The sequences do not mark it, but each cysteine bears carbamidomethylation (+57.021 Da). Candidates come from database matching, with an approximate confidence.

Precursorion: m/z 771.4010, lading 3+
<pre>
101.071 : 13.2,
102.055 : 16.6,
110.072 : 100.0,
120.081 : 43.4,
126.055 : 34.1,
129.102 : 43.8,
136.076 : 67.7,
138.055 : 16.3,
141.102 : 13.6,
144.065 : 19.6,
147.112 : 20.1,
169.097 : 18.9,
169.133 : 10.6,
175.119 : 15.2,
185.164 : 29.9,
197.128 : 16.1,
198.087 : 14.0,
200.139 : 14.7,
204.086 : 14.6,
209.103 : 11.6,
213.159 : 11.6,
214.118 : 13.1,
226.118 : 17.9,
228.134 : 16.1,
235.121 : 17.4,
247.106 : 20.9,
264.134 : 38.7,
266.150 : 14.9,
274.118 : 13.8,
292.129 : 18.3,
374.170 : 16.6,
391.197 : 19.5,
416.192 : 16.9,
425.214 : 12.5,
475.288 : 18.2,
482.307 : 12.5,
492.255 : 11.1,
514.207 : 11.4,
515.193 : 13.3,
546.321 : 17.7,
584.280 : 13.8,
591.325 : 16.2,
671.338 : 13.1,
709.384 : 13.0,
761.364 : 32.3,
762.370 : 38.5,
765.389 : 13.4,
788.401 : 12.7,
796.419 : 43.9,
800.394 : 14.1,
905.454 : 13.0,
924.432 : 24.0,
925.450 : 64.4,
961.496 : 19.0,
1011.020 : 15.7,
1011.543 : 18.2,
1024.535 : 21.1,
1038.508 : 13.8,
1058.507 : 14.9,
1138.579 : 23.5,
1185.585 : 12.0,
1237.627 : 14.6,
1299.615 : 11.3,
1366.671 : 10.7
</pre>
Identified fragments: 147.112 y1; 475.288 y4; 546.321 y5; 709.384 y6; 796.419 y7; 925.450 y8; 1024.535 y9; 1138.579 y10; 1237.627 y11; 1366.671 y12; 961.496 y17++; 1011.020 y18++; 292.129 b2; 391.197 b3; 129.102 y1-H2O; 274.118 b2-H2O; 374.170 b3-NH3; 671.338 b6-H2O; 800.394 b7-H2O; 1058.507 b9-NH3; 101.071 a1; 264.134 a2; 765.389 precursor-H2O+++; 102.055 Imm-E; 136.076 Imm-Y
Likeliest peptide: QYVLNAEKEVNVESYASQIK
P(correct): 90%
Mods: none
Mass error: +5.0 ppm
Cleavages seen: 12 of 19
Measured neutral mass: 2311.181 Da

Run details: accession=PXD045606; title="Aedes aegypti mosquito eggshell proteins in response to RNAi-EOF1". organism=Aedes aegypti aegypti. Eggshells enriched by Dounce homogenization and filtration, extracted in 6 M guanidine HCl, ethanol precipitated, run 1 cm into SDS-PAGE gel, in-gel trypsin/LysC digestion, Q Exactive Plus nanoESI LC-MS/MS. Sample details: material: eggshell from mature ovarian follicles; extract: 6 M guanidine hydrochloride extraction, gel band; time: 4 days after blood meal. Cleavage enzyme: trypsin. Instrument | Q Exactive Plus.